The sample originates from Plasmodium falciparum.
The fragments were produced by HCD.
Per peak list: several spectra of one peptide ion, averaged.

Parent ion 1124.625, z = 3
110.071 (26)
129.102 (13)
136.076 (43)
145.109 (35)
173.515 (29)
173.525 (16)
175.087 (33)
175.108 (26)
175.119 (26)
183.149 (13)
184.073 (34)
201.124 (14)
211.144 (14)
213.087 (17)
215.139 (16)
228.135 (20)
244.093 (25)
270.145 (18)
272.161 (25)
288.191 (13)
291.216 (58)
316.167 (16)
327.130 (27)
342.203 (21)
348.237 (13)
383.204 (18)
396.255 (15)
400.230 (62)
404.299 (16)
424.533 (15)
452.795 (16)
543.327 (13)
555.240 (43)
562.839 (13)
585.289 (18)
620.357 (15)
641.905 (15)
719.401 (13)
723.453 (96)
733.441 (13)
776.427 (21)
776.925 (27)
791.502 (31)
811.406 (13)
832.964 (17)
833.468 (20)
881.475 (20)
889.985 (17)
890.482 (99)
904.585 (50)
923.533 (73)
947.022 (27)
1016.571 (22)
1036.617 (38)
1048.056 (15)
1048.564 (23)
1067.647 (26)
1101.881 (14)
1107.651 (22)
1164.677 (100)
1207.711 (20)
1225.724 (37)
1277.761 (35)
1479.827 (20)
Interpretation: [iTRAQ4plex]-K[iTRAQ4plex]FLNLYGTPDNIDIW[Oxidation]IGAIAEPLLPGAR
Match confidence: 99%
PTMs: an iTRAQ 4-plex tag on the N-terminus, an iTRAQ 4-plex tag on K1 and oxidation on W15
Molecular formula: C152[13C]6H247N37[15N]2O42
Intensity explained: 70%
Bond coverage: 18 of 27
Assignments: imm Y at 136.08; whole tag at 145.11; y1 at 175.12; int. PL-CO at 183.15; int. PL at 211.14; int. PD at 213.09; int. LN at 228.14; int. IW[Oxidation] at 316.17; int. PDN at 327.13; int. IDI at 342.20; y4-NH3 at 383.20; b4++ at 396.26; y4 at 400.23; b5++ at 452.80; int. PDNID at 555.24; b7++ at 562.84; b10++ at 719.40; y7 at 723.45; b11++ at 776.43; b11++ M+1 at 776.93; b4 at 791.50; b12++ at 832.96; b12++ M+1 at 833.47; b13-H2O++ at 881.48; b13++ at 890.48; b5 at 904.59; y9 at 923.53; b14++ at 947.02; y10 at 1036.62; b15++ at 1048.06; b15++ M+1 at 1048.56; b6 at 1067.65; y11 at 1107.65; y12 at 1164.68; b8-H2O at 1207.71; b8 at 1225.72; y13 at 1277.76; y14 at 1479.83